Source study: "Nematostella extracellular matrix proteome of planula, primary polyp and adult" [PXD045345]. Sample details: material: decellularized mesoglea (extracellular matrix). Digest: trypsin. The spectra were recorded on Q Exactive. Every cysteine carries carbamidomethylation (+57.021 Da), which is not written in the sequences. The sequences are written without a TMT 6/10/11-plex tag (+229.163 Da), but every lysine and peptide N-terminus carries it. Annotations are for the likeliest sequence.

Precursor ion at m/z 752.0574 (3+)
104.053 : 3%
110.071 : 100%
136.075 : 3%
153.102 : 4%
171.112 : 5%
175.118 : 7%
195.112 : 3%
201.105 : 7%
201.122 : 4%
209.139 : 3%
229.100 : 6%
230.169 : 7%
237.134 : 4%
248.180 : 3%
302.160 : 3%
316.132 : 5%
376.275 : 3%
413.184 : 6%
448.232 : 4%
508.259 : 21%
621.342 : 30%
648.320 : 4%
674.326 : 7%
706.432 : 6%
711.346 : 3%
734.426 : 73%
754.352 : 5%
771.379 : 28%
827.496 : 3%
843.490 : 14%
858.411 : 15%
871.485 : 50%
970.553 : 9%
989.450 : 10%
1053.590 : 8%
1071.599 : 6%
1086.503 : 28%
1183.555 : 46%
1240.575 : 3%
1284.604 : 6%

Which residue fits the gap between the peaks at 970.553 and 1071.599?
The gap comes to 101.046. The residue that fits is threonine (T), residue mass 101.048.

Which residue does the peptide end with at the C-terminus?
Arginine, R.

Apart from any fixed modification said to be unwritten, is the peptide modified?
None.

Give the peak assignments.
{"immonium M": 104.05, "immonium H": 110.07, "immonium Y": 136.08, "y1": 175.12, "internal PP": 195.11, "internal PM-28": 201.11, "internal VT": 201.12, "internal HV-28": 209.14, "internal PM": 229.10, "intact tag": 230.17, "internal HV": 237.13, "internal PMS": 316.13, "internal PPMS": 413.18, "y3": 448.23, "b2": 508.26, "b3": 621.34, "y5": 674.33, "a4": 706.43, "b4": 734.43, "y6-17": 754.35, "y6": 771.38, "a5": 843.49, "y7": 858.41, "b5": 871.49, "b6": 970.55, "y8": 989.45, "b7-18": 1053.59, "b7": 1071.60, "y9": 1086.50, "y10": 1183.56, "y11": 1284.60}

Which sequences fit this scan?
YDLLHVTPPMSPPECLR [very strong]

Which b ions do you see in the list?
b2, b3, b4, b5, b6 and b7.

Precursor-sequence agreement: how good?
We calculate m/z 752.0569, so the error is +0.7 ppm.

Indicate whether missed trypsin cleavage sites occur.
Missed sites: 0.